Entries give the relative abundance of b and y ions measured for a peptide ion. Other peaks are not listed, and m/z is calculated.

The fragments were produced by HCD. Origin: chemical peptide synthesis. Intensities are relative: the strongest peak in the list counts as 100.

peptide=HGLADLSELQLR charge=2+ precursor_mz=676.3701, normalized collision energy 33
* 1214.674 100% y11+
* 1157.652 53% y10+
* 1064.537 4% b10+
* 1044.568 61% y9+
* 973.531 38% y8+
* 936.479 3% b9+
* 858.504 48% y7+
* 823.394 7% b8+
* 745.420 35% y6+
* 658.388 6% y5+
* 607.320 7% b6+
* 579.330 5% y10++
* 529.346 13% y4+
* 494.236 21% b5+
* 416.262 4% y3+
* 379.209 16% b4+
* 308.172 34% b3+
* 304.164 2% b6++
* 288.203 16% y2+
* 195.088 78% b2+
* 175.119 46% y1+

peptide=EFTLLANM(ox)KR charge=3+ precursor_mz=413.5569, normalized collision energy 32
* 861.497 1% y7+
* 748.413 38% y6+
* 635.329 76% y5+
* 564.292 39% y4+
* 555.310 2% y9++
* 481.776 14% y8++
* 450.249 12% y3+
* 431.252 27% y7++
* 374.710 100% y6++
* 318.168 67% y5++
* 303.214 12% y2+
* 282.650 19% y4++
* 277.118 4% b2+
* 225.628 2% y3++
* 175.119 25% y1+

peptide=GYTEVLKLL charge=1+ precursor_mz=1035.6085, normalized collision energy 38
* 904.514 16% b8+
* 550.251 33% b5+
* 451.182 57% b4+
* 373.281 22% y3+
* 322.140 100% b3+
* 245.186 12% y2+
* 221.092 86% b2+

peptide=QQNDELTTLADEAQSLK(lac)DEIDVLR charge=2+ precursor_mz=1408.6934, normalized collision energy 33
* 1886.971 42% y16+
* 1773.886 91% y15+
* 1702.849 69% y14+
* 1587.822 49% y13+
* 1458.780 82% y12+
* 1259.684 73% y10+
* 1172.652 43% y9+
* 1059.568 65% y8+
* 859.452 98% y7+
* 744.425 91% y6+
* 502.298 54% y4+
* 387.271 100% y3+
* 175.119 66% y1+

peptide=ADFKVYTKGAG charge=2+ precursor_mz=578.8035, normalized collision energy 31
* 825.414 14% b7+
* 823.467 35% y8+
* 724.366 21% b6+
* 695.372 83% y7+
* 596.304 78% y6+
* 561.303 42% b5+
* 543.285 18% y10++
* 541.287 20% b10++
* 505.769 17% b9++
* 485.771 100% y9++
* 462.235 13% b4+
* 433.241 31% y5+
* 412.237 26% y8++
* 334.140 9% b3+
* 332.193 30% y4+
* 204.098 12% y3+
* 187.071 17% b2+
* 147.076 6% y2+

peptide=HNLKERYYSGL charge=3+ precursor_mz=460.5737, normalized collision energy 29
* 941.495 2% b7+
* 887.426 2% y7+
* 758.383 2% y6+
* 624.810 100% b10++
* 622.331 3% b5+
* 621.828 3% y10++
* 596.299 32% b9++
* 552.783 19% b8++
* 508.264 1% y8++
* 471.251 6% b7++
* 389.720 4% b6++
* 365.193 5% b3+
* 276.155 4% y3+
* 252.109 21% b2+
* 189.123 26% y2+
* 132.102 48% y1+

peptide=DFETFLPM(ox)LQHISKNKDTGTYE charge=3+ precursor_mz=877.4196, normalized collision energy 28
* 1392.675 2% y12+
* 1255.616 2% y11+
* 1184.578 11% y20++
* 1142.532 4% y10+
* 1120.057 26% y19++
* 1069.533 24% y18++
* 995.999 28% y17++
* 939.457 100% y16++
* 927.405 2% y8+
* 890.930 4% y15++
* 817.413 3% y14++
* 813.362 1% y7+
* 753.345 6% b6+
* 696.841 2% y12++
* 640.261 7% b5+
* 628.312 2% y11++
* 570.241 3% y5+
* 493.193 14% b4+
* 392.145 16% b3+
* 311.124 5% y2+
* 263.103 34% b2+
* 148.060 4% y1+